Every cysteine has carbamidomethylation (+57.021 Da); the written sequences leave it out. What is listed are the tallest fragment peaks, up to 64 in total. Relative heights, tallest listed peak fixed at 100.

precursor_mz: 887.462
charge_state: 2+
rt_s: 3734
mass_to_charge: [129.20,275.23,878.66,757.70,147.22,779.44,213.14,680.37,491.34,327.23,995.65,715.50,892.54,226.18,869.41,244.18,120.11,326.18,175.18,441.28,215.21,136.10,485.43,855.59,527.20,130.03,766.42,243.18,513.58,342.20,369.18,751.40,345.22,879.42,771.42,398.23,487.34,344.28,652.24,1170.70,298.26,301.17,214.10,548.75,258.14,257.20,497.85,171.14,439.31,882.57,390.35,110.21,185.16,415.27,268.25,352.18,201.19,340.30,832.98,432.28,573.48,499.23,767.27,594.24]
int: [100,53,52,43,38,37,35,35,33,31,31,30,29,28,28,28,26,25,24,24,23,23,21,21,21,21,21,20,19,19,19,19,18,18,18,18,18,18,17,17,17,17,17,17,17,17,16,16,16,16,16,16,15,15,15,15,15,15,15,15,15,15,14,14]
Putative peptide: IEQGDHVIMFLTDKK - 99%
PTMs: none; Calculated monoisotopic mass: 1772.9131 Da; Intensity explained: 40%; Measured neutral mass: 1772.909 Da
Assigned peaks: 110.21 -> imm H, 120.11 -> imm F, 129.20 -> y1-H2O, 147.22 -> y1, 215.21 -> a2, 243.18 -> b2, 257.20 -> y2-H2O, 275.23 -> y2, 390.35 -> y3, 491.34 -> y4, 680.37 -> b6, 751.40 -> y6, 766.42 -> y13²⁺, 779.44 -> b7, 878.66 -> parent-H2O²⁺, 882.57 -> y7, 892.54 -> b8, 995.65 -> y8, 1170.70 -> b10

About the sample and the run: Experimental condition: organism: Salmonella enterica serovar Typhimurium; material: cells; medium: M9CA medium with glucose. Protease used: trypsin. Acquisition was done on Orbitrap Fusion Lumos. Fragments were measured at unit resolution, so match them within 0.5 m/z.